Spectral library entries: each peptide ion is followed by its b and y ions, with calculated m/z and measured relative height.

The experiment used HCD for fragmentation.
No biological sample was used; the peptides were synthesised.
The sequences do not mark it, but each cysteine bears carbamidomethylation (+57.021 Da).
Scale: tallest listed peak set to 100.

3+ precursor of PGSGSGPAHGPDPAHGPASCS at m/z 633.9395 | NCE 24
106.050	9	y1
155.081	16	b2
242.114	16	b3
266.081	23	y2
374.672	20	b9^2
403.183	19	b10^2
509.223	100	b12^2
578.224	20	y6
593.268	49	b14^2
661.797	16	b15^2
748.337	17	b9
757.826	12	y16^2
774.353	27	b18^2
817.869	14	b19^2
829.852	27	y18^2
873.368	33	y19^2
883.373	74	y9
901.879	62	y20^2
1095.452	12	y11
1152.474	15	y12

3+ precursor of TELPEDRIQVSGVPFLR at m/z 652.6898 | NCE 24
231.098	46	b2
266.666	2	y4^2
344.182	17	b3
532.324	6	y4
541.777	3	b9^2
591.312	2	b10^2
636.383	1	y11^2
688.414	3	y6
693.896	3	y12^2
712.873	1	b13^2
758.418	3	y13^2
775.446	4	y7
806.944	100	y14^2
863.486	25	y15^2
874.515	2	y8

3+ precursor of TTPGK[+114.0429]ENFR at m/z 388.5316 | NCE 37
175.119	20	y1
203.103	27	b2
322.187	34	y2
404.209	4	y5^2
436.230	33	y3
481.246	11	y7^2
565.273	50	y4
807.411	55	y5
864.432	100	y6

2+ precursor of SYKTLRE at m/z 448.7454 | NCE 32
251.103	6	b2
304.162	3	y2
323.698	19	y5^2
375.219	5	b6^2
405.229	9	y6^2
417.246	15	y3
518.293	94	y4
646.388	100	y5
809.452	5	y6

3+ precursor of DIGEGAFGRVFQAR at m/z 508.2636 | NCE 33
175.119	3	y1
229.118	5	b2
286.140	1	b3
490.775	2	y8^2
521.283	1	y4
526.293	2	y9^2
554.804	21	y10^2
619.325	7	y11^2
620.352	2	y5
639.317	4	b12^2
647.836	100	y12^2

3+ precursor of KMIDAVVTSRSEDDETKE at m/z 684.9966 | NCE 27
148.060	21	y1
260.143	21	b2
276.155	40	y2
373.227	17	b3
377.203	33	y3
488.254	21	b4
506.246	14	y4
551.308	2	b10^2
559.291	10	b5
621.273	12	y5
648.781	5	y11^2
658.359	14	b6
659.345	7	b12^2
698.315	17	y12^2
716.859	17	b13^2
736.300	2	y6
747.850	12	y13^2
757.428	7	b7
774.372	38	b14^2
783.368	33	y14^2
838.893	57	b15^2
840.882	60	y15^2
889.417	74	b16^2
897.424	100	y16^2
952.374	2	y8
953.465	10	b17^2
962.944	98	y17^2

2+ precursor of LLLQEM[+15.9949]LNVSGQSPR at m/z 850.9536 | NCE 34
175.119	11	y1
227.175	85	b2
272.172	25	y2
340.259	12	b3
359.204	28	y3
468.318	3	b4
487.262	6	y4
544.284	41	y5
597.361	3	b5
631.316	100	y6
681.328	2	y12^2
730.384	45	y7
737.870	2	y13^2
744.396	6	b6
844.427	83	y8
957.511	55	y9
1104.547	26	y10
1233.589	34	y11
1361.648	14	y12
1474.732	3	y13

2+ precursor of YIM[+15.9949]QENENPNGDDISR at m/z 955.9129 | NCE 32
175.119	9	y1
262.151	15	y2
277.155	18	b2
375.235	19	y3
424.190	24	b3
437.207	1	y8^2
490.262	20	y4
552.249	5	b4
605.289	5	y5
662.310	16	y6
681.291	7	b5
776.353	8	y7
795.334	2	b6
817.839	2	y14^2
873.406	100	y8
924.377	7	b7
987.449	33	y9
1038.420	2	b8
1116.492	13	y10
1230.535	26	y11
1359.577	15	y12
1487.636	11	y13
1634.671	2	y14

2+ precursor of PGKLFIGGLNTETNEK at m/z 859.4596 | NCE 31
147.113	14	y1
155.081	7	b2
276.155	7	y2
283.176	72	b3
390.198	15	y3
396.261	76	b4
491.246	26	y4
543.329	54	b5
620.289	9	y5
656.413	46	b6
713.434	5	b7
721.336	13	y6
782.422	7	y14^2
786.407	4	b15^2
810.933	7	y15^2
835.379	16	y7
883.540	9	b9
948.463	6	y8
997.583	8	b10
1005.485	24	y9
1062.506	100	y10
1175.590	48	y11
1227.673	5	b12
1322.659	47	y12
1328.721	4	b13
1435.743	15	y13
1442.764	3	b14

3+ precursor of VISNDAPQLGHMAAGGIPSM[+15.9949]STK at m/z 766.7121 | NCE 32
147.113	8	y1
213.160	58	b2
248.160	5	y2
300.192	9	b3
333.660	5	y6^2
335.193	10	y3
482.228	5	y4
529.262	4	b5
569.260	3	y5
652.310	5	y13^2
666.313	100	y6
680.821	2	y14^2
737.363	5	y15^2
779.397	2	y7
801.392	2	y16^2
836.418	8	y8
849.919	68	y17^2
885.437	28	y18^2
893.440	23	y9
942.951	14	y19^2
964.477	20	y10
995.516	2	b10
999.972	9	y20^2
1035.514	31	y11
1043.488	53	y21^2
1100.030	2	y22^2
1166.554	14	y12
1303.613	8	y13
1360.635	12	y14
1473.719	4	y15

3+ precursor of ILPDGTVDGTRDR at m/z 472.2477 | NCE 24
175.119	2	y1
227.175	9	b2
302.662	4	y5^2
488.744	16	y9^2
546.257	10	y10^2
594.784	100	y11^2
604.316	2	y5
651.326	2	y12^2

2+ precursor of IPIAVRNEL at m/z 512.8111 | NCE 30
211.144	23	b2
324.228	2	b3
395.265	2	b4
447.264	3	b8^2
456.269	100	y8^2
531.289	3	y4
630.357	9	y5
701.394	46	y6
814.478	27	y7
911.531	19	y8

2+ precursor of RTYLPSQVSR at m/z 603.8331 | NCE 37
175.119	100	y1
262.151	12	y2
337.185	5	y6^2
361.219	6	y3
421.219	8	b3
489.278	11	y4
534.303	60	b4
673.363	89	y6
718.388	18	b6
786.447	23	y7
846.447	49	b7
945.515	13	b8
949.510	36	y8
1032.547	24	b9
1050.558	67	y9

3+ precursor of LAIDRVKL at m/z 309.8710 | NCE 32
132.102	15	y1
185.128	10	b2
260.197	12	y2
315.700	7	y5^2
359.265	2	y3
372.242	5	y6^2
398.756	3	b7^2
515.366	20	y4
630.393	100	y5
743.477	21	y6